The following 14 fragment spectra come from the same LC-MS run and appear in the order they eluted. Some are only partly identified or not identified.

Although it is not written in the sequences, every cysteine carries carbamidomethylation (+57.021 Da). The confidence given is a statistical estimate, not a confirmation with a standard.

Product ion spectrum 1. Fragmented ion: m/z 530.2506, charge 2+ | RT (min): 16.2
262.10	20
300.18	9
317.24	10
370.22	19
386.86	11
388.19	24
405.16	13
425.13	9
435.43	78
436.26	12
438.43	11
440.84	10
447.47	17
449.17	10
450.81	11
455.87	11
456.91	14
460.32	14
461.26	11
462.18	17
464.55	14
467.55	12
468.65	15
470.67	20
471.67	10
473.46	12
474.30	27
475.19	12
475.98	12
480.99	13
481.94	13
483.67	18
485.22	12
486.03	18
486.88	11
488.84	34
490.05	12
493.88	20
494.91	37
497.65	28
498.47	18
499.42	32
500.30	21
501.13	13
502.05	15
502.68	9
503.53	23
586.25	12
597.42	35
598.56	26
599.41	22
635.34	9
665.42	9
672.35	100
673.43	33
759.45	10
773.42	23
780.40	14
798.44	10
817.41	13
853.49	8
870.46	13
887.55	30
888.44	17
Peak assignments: 262.10 (y2), 474.30 (y4), 672.35 (y6), 773.42 (y7), 887.55 (y8), 388.19 (b4), 485.22 (b5), 586.25 (b6), 798.44 (b8), 870.46 (y8-NH3), 435.43 (y8-H2O++), 370.22 (b4-H2O), 780.40 (b8-H2O), 475.19 (y4 M+1), 673.43 (y6 M+1), 888.44 (y8 M+1)
Match: TANTPTPDDK
Posterior probability: 0.99
Modifications: none

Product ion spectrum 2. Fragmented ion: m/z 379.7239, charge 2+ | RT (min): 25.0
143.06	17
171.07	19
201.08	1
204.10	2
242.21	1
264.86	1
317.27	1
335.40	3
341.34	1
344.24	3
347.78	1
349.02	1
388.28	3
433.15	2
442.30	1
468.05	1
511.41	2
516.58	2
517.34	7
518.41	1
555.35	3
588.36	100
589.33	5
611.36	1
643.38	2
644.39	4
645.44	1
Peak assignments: 517.34 (y5), 588.36 (y6), 171.07 (b2), 555.35 (b6), 143.06 (a2), 518.41 (y5 M+1), 589.33 (y6 M+1)
Match: VAALAEGK
Posterior probability: 0.90
Modifications: none

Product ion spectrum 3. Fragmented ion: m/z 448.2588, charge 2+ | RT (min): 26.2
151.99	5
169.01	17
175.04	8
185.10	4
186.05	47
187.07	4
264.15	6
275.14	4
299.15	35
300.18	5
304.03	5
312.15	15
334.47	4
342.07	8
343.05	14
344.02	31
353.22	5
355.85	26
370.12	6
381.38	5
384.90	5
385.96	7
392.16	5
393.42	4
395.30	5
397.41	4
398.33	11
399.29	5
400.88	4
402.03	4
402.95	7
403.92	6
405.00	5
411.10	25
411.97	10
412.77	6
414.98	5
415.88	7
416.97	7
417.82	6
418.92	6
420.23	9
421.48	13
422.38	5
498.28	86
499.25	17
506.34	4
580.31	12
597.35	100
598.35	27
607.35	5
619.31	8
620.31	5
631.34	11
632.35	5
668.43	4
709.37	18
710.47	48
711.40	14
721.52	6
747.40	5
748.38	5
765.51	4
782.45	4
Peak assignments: 175.04 (y1), 312.15 (y2), 411.10 (y3), 498.28 (y4), 597.35 (y5), 710.47 (y6), 355.85 (y6++), 420.23 (y7++), 186.05 (b2), 299.15 (b3), 398.33 (b4), 721.52 (b7), 580.31 (y5-NH3), 169.01 (b2-NH3), 499.25 (y4 M+1), 598.35 (y5 M+1), 711.40 (y6 M+1)
Match: GQIVSVHR
Posterior probability: 0.98
Modifications: none

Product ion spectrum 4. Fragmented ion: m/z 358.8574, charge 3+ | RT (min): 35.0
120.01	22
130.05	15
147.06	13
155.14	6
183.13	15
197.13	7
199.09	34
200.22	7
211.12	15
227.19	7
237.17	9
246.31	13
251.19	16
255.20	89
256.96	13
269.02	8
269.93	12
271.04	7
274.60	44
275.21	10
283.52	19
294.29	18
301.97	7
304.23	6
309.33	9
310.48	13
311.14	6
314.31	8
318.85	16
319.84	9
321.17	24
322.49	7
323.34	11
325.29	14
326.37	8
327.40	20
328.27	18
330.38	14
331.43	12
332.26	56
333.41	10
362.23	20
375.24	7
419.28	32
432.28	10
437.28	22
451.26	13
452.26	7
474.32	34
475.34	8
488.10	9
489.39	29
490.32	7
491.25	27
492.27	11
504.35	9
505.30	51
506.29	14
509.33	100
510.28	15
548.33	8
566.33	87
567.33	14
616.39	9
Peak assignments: 147.06 (y1), 275.21 (y2), 362.23 (y3), 509.33 (y4), 255.20 (y4++), 251.19 (b2), 437.28 (b4), 566.33 (b5), 332.26 (b3-H2O), 419.28 (b4-H2O), 548.33 (b5-H2O), 120.01 (Imm-F), 510.28 (y4 M+1), 567.33 (b5 M+1)
Match: HLVSEFSQK
Posterior probability: 0.90
Modifications: none

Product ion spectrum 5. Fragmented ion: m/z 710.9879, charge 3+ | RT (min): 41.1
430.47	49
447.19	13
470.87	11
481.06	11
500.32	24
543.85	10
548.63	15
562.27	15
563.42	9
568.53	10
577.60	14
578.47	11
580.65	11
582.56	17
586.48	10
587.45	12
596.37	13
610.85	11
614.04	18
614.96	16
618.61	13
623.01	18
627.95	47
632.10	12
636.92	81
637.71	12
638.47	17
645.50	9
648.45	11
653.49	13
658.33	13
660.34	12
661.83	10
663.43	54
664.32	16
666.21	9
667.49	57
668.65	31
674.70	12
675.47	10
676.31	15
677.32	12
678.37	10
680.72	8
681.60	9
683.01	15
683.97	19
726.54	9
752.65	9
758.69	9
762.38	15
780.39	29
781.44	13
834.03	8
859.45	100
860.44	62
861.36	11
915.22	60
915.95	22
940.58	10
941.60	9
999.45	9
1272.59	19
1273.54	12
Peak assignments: 447.19 (y4), 562.27 (y5), 663.43 (y6), 762.38 (y7), 859.45 (y8), 430.47 (y8++), 596.37 (y12++), 780.39 (b7), 470.87 (b8++), 586.48 (b11++), 1272.59 (b12), 636.92 (b12++), 627.95 (b12-H2O++), 834.03 (b16-H2O++), 667.49 (y13-H2O++ or b6), 676.31 (y13++ or b13-H2O++), 664.32 (y6 M+1), 781.44 (b7 M+1), 860.44 (y8 M+1), 1273.54 (b12 M+1)
Match: M[+15.9949]HPVEGICSSGTPVTDSQGR
Posterior probability: 0.99
Modifications: oxidation on M1

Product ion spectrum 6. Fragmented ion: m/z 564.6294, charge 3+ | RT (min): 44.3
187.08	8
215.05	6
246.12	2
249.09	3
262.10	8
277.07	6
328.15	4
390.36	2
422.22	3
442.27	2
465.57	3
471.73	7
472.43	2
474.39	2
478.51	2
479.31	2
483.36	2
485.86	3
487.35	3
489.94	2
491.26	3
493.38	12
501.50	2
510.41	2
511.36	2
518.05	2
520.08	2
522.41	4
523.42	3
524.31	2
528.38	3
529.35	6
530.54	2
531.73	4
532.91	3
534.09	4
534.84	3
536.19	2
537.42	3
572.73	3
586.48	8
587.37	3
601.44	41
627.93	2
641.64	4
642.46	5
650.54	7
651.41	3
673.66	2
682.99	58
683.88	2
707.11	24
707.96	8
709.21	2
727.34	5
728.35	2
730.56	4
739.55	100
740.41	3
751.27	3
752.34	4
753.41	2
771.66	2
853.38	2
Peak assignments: 727.34 (y7), 485.86 (y9++), 529.35 (y10++), 572.73 (y11++), 601.44 (y12++), 682.99 (y13++), 739.55 (y14++), 493.38 (y14+++), 215.05 (b2), 328.15 (b3), 491.26 (b4), 531.73 (b10++), 187.08 (a2), 728.35 (y7 M+1)
Match: TIIYGSSSRPSGVPDR
Posterior probability: 0.95
Modifications: none

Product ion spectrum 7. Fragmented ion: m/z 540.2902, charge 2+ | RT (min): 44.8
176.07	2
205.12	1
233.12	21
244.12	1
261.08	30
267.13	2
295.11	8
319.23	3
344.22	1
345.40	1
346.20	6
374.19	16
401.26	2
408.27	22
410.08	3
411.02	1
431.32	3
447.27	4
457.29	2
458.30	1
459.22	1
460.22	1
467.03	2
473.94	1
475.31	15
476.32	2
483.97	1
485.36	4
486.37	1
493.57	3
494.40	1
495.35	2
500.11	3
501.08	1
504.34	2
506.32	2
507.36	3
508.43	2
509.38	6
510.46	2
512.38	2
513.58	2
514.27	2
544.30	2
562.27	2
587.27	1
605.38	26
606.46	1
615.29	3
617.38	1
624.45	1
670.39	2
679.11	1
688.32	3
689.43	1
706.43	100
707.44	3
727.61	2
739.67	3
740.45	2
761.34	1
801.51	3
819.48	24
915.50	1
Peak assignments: 374.19 (y3), 475.31 (y4), 605.38 (b6), 706.43 (b7), 457.29 (y4-H2O), 688.32 (b7-H2O), 233.12 (a2), 261.08 (y2 or b2), 819.48 (y8 or b8), 476.32 (y4 M+1), 606.46 (b6 M+1), 689.43 (b7-H2O M+1), 707.44 (b7 M+1)
Match: FLTADGTINK
Posterior probability: 0.95
Modifications: none

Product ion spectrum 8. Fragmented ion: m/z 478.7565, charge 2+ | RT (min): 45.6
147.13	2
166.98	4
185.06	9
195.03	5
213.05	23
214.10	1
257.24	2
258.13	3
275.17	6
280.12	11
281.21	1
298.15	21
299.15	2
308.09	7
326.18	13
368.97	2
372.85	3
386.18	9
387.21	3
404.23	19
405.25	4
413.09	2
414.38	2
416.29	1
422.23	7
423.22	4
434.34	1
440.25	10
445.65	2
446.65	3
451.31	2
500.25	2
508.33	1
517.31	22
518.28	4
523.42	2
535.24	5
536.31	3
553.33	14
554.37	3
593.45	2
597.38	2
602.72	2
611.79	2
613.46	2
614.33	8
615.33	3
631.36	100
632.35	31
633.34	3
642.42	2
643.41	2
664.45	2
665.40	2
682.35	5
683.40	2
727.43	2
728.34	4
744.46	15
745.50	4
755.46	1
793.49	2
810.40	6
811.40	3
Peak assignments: 147.13 (y1), 275.17 (y3), 404.23 (y4), 517.31 (y5), 614.33 (y6), 727.43 (y7), 440.25 (b4), 553.33 (b5), 682.35 (b6), 810.40 (b8), 258.13 (y3-NH3), 386.18 (y4-H2O), 213.05 (b2-NH3), 326.18 (b3-NH3), 422.23 (b4-H2O), 535.24 (b5-H2O), 405.25 (y4 M+1), 518.28 (y5 M+1), 554.37 (b5 M+1), 615.33 (y6 M+1), 683.40 (b6 M+1), 811.40 (b8 M+1)
Match: NDLPLEGAK
Posterior probability: 0.98
Modifications: none

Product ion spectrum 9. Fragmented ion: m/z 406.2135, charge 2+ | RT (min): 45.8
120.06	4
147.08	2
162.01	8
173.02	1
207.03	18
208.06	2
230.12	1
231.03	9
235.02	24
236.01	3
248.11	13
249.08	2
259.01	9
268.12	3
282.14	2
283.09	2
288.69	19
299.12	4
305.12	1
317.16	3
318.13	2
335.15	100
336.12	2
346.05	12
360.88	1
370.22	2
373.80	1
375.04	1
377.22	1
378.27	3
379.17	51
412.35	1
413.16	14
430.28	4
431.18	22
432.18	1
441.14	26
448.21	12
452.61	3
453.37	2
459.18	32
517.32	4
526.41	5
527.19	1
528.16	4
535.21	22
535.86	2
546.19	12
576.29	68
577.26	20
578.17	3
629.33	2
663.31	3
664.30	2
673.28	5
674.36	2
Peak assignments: 147.08 (y1), 248.11 (y2), 335.15 (y3), 448.21 (y4), 535.21 (y5), 268.12 (y5++), 231.03 (y2-NH3), 317.16 (y3-H2O), 430.28 (y4-H2O), 431.18 (y4-NH3), 517.32 (y5-H2O), 259.01 (b2-H2O), 346.05 (b3-H2O), 459.18 (b4-H2O), 546.19 (b5-H2O), 120.06 (Imm-F), 432.18 (y4-NH3 M+1)
Match: EFSLSTK
Posterior probability: 0.90
Modifications: none

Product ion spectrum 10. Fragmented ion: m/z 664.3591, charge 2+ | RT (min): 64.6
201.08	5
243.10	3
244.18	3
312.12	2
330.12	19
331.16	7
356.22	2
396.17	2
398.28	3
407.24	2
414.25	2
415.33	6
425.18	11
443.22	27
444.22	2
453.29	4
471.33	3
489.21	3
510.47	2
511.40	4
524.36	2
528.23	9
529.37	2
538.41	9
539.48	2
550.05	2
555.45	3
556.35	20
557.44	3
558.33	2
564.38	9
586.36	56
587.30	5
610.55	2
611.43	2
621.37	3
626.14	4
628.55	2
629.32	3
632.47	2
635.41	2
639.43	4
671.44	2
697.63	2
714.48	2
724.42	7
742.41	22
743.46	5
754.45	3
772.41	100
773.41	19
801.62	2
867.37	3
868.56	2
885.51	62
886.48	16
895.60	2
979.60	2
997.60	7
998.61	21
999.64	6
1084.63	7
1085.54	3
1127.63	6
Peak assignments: 772.41 (y7), 885.51 (y8), 998.61 (y9), 1127.63 (y10), 564.38 (y10++), 201.08 (b2), 330.12 (b3), 312.12 (b3-H2O), 415.33 (a4), 528.23 (a5), 425.18 (b4-H2O or y4-H2O), 443.22 (y4 or b4), 538.41 (b5-H2O or y5-H2O), 556.35 (y5 or b5), 773.41 (y7 M+1), 886.48 (y8 M+1), 999.64 (y9 M+1)
Match: LSEILESLGNPR
Posterior probability: 0.70

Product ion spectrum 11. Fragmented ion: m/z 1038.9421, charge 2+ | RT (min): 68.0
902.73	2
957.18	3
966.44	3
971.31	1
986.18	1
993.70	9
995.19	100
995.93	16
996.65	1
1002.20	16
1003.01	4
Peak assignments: 995.19 (y8 or b9)
Match: SAYITPCTTSMSNDVCNR
Posterior probability: 0.60

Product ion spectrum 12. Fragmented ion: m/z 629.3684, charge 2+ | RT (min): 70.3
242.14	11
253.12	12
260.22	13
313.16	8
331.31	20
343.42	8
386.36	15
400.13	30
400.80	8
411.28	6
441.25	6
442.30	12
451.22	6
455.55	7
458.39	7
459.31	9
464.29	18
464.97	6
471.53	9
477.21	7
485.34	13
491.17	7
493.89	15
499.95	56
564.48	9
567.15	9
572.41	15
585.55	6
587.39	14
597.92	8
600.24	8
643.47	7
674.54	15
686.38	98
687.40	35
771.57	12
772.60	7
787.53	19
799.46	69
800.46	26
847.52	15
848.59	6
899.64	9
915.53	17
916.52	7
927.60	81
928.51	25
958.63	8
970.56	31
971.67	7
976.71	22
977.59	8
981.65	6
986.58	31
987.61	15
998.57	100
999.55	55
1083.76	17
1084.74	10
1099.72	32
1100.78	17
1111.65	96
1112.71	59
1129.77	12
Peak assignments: 400.13 (y3), 572.41 (y5), 787.53 (y7), 915.53 (y8), 458.39 (y8++), 1129.77 (y10), 242.14 (b2), 343.42 (b3), 471.53 (b4), 686.38 (b6), 986.58 (b9), 493.89 (b9++), 1083.76 (b10), 958.63 (a9), 687.40 (b6 M+1), 916.52 (y8 M+1), 987.61 (b9 M+1), 1084.74 (b10 M+1)
Match: KLTQKSDGKPR
Posterior probability: 0.40

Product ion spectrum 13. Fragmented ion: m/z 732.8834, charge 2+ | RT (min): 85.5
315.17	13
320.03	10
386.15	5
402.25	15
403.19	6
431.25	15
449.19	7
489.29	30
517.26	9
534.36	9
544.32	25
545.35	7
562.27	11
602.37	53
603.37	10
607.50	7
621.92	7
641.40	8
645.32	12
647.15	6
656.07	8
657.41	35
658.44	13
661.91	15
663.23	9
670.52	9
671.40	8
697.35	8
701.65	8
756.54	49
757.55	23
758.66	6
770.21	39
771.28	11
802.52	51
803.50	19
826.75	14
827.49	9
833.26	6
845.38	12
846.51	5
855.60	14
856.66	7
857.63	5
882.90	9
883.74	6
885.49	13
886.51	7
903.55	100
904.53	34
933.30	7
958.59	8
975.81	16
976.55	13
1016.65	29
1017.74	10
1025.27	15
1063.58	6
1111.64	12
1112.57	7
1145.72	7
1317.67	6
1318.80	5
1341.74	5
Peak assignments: 315.17 (y3), 402.25 (y4), 489.29 (y5), 602.37 (y6), 802.52 (y8), 903.55 (y9), 1016.65 (y10), 1145.72 (y11), 1317.67 (y13), 320.03 (b3), 449.19 (b4), 562.27 (b5), 663.23 (b6), 976.55 (b9), 1063.58 (b10), 697.35 (y7-H2O), 885.49 (y9-H2O), 621.92 (y12-H2O++), 431.25 (b4-H2O), 544.32 (b5-H2O), 645.32 (b6-H2O), 845.38 (b8-H2O), 958.59 (b9-H2O), 534.36 (a5), 545.35 (b5-H2O M+1), 603.37 (y6 M+1), 803.50 (y8 M+1), 846.51 (b8-H2O M+1), 904.53 (y9 M+1), 1017.74 (y10 M+1)
Match: FGDELTSILSSPAK
Posterior probability: 0.99
Modifications: none

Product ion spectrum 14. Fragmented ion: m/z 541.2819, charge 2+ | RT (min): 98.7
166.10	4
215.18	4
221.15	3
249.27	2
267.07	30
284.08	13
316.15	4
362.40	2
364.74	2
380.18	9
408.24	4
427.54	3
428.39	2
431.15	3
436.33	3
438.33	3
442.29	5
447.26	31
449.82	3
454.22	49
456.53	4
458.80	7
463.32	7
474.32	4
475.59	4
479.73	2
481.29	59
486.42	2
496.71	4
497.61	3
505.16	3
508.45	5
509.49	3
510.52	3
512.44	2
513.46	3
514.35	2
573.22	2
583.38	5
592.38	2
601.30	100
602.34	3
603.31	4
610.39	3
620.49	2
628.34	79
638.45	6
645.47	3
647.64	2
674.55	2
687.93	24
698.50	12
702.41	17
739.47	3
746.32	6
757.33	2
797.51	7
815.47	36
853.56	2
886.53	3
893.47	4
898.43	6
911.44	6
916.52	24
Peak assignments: 166.10 (y1), 267.07 (y2), 380.18 (y3), 481.29 (y4), 628.34 (y5), 757.33 (y6), 911.44 (y8), 454.22 (b5), 601.30 (b6), 702.41 (b7), 815.47 (b8), 916.52 (b9), 463.32 (y4-H2O), 610.39 (y5-H2O), 739.47 (y6-H2O), 893.47 (y8-H2O), 583.38 (b6-H2O), 797.51 (b8-H2O), 898.43 (b9-H2O), 602.34 (b6 M+1)
Match: VAPGEFTITF
Posterior probability: 0.99
Modifications: none

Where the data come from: The protein sample was treated with trypsin for digestion. Instrument: LTQ Orbitrap Velos; fragmentation: CID. Fragment masses are of low resolution, good to about 0.5 m/z.